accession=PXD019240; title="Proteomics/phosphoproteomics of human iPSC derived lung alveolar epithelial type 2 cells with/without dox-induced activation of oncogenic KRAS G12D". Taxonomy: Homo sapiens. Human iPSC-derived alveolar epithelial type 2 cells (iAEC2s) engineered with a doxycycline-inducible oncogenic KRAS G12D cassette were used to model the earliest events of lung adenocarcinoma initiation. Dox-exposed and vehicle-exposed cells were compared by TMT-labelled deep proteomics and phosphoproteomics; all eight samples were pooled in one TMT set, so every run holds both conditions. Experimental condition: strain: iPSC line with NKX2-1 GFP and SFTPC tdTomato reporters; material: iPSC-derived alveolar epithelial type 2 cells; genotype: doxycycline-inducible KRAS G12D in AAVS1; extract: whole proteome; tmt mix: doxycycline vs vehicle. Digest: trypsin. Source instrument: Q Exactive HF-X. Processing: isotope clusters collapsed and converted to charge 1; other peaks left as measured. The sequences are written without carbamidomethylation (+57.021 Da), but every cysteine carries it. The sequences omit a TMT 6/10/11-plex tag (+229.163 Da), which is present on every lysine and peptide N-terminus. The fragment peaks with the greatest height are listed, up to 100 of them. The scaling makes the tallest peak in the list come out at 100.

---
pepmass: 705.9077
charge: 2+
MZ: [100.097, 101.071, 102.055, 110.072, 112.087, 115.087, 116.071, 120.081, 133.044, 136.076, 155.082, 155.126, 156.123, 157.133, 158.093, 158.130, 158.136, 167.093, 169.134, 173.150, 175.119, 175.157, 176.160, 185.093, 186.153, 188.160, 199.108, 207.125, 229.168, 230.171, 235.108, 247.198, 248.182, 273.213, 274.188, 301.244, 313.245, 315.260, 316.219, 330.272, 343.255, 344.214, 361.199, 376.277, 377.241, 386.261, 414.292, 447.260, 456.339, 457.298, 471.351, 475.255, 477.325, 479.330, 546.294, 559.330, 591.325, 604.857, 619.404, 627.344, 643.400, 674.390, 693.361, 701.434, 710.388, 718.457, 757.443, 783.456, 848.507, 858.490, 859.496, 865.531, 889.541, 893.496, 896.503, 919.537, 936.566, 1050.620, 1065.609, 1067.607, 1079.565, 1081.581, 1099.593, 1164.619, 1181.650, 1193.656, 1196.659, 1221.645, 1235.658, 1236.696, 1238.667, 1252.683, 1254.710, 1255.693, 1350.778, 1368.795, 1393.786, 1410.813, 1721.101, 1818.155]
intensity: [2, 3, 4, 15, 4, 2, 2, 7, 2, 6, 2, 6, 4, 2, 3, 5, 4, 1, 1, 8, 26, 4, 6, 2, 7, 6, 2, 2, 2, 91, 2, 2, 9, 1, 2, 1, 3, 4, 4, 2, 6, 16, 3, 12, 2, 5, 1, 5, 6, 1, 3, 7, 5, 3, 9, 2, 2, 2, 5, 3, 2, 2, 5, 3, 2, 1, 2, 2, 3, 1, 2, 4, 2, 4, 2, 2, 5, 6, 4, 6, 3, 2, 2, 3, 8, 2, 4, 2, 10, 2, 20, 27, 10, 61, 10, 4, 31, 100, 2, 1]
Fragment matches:
112.087 → imm. R-NH3
120.081 → imm. F
158.093 → y1-NH3
175.119 → y1
230.171 → tag ion
316.219 → a1
344.214 → b1
361.199 → y2
447.260 → a2
475.255 → b2
546.294 → b3
693.361 → b4
701.434 → y3-NH3
718.457 → y3
848.507 → y4-NH3
865.531 → y4
919.537 → y5-NH3
936.566 → y5
1050.620 → b5
1067.607 → y6
1236.696 → b6
1410.813 → p
Match: NMAFKWR (high, 99%)
PTMs: only the fixed ones | Monoisotopic mass: 1409.8008 Da | Share of listed intensity explained: 43% | Bond coverage: 6 of 6 | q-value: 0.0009 | Neutral mass: 1409.801 Da